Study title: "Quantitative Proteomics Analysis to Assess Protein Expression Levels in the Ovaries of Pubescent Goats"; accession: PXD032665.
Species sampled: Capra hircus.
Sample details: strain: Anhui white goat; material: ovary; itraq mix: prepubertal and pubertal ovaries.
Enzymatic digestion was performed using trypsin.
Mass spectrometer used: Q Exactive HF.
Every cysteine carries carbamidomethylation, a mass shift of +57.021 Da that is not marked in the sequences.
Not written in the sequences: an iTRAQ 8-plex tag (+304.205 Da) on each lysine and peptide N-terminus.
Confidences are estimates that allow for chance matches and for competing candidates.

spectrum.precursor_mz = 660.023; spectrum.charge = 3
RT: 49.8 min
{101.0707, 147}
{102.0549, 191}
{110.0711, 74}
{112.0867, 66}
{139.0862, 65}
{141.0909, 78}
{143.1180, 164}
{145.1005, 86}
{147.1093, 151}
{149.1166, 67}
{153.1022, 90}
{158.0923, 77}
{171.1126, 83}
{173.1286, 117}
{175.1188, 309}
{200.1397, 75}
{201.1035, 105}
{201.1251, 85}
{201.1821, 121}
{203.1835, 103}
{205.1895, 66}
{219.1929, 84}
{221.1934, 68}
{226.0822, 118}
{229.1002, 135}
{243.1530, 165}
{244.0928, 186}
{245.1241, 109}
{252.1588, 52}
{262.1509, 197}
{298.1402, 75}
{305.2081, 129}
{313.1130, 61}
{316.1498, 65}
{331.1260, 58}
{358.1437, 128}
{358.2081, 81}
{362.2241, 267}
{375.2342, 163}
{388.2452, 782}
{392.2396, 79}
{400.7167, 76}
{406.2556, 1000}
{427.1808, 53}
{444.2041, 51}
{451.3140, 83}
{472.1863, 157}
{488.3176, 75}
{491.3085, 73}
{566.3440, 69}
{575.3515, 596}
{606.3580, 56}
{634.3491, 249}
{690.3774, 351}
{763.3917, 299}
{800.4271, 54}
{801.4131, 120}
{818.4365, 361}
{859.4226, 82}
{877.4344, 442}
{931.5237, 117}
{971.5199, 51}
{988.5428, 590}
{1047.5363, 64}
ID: TPMENIGLQDSLLSR
Confidence in the match: very high
Not ruled out: none in contention
Chemical formula: C77[13C]7H144N23[15N]O28S
Bonds covered: 13 of 14
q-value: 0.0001
Ions assigned: b1 (406.2556) | y5 (575.3515) | y9 (988.5428) | b5 (877.4344) | y7 (818.4365) | y6 (690.3774) | y1 (175.1188) | b4 (763.3917) | b3 (634.3491) | y2 (262.1509) | imm E (102.0549) | int EN (244.0928) | int IG-CO (143.1180) | y3 (375.2342) | int PMEN (472.1863) | imm Q (101.0707) | int PM (229.1002) | int PME (358.1437) | y7-NH3 (801.4131) | int EN-H2O (226.0822) | int SL-CO (173.1286) | y8 (931.5237) | y2-NH3 (245.1241) | int PM-CO (201.1035) | int SL (201.1251) | int IG (171.1126) | b5-H2O (859.4226) | y3-NH3 (358.2081) | y1-NH3 (158.0923) | y7-H2O++ (400.7167) | y4 (488.3176) | int DSL-H2O (298.1402) | imm R-NH3 (112.0867) | int DSL (316.1498) | b7 (1047.5363) | int QDS-H2O (313.1130) | int QDS (331.1260) | a3 (606.3580) | y7-H2O (800.4271) | y9-NH3 (971.5199)